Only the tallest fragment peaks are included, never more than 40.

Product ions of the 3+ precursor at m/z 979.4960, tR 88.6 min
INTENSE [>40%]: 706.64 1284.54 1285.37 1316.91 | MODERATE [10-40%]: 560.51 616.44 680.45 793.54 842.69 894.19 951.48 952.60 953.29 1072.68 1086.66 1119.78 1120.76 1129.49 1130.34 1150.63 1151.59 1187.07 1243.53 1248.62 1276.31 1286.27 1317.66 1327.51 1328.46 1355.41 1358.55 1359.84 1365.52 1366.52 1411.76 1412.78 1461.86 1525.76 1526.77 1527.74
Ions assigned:
mz,ion
1119.78,y6
560.51,y6++
1248.62,y7
1411.76,y8
1526.77,y9
894.19,y11++
951.48,y12++
1072.68,y14++
1129.49,y15++
1187.07,y16++
1243.53,y17++
680.45,b3
793.54,b4
1150.63,b7
1525.76,b10
1316.91,b16++
1120.76,y6 iso1
1151.59,b7 iso1
1412.78,y8 iso1
1527.74,y9 iso1
Call: (+304.21)-M(+15.99)LDLLEDFLDYEGYK(+304.21)YER - secure
Mods: an iTRAQ 8-plex tag on the N-terminus, oxidation on M1 and an iTRAQ 8-plex tag on K15
Calculated monoisotopic mass: 2935.4775 Da
Backbone bonds with an ion: 11 of 17
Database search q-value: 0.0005
Observed mass: 2935.466 Da
Order not shown by the fragments: L5-E6, F8-L9, G13-Y16, E17-R18

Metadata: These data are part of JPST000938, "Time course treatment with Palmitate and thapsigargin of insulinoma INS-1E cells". Sample origin: Rattus rattus. Conditions of this sample: material: INS-1E insulinoma cells; strain: INS-1E. Cleaved with trypsin. The peptide ions were fragmented by CID; the mass spectrometer was LTQ Orbitrap Velos. Fragments were measured at unit resolution, so match them within 0.5 m/z.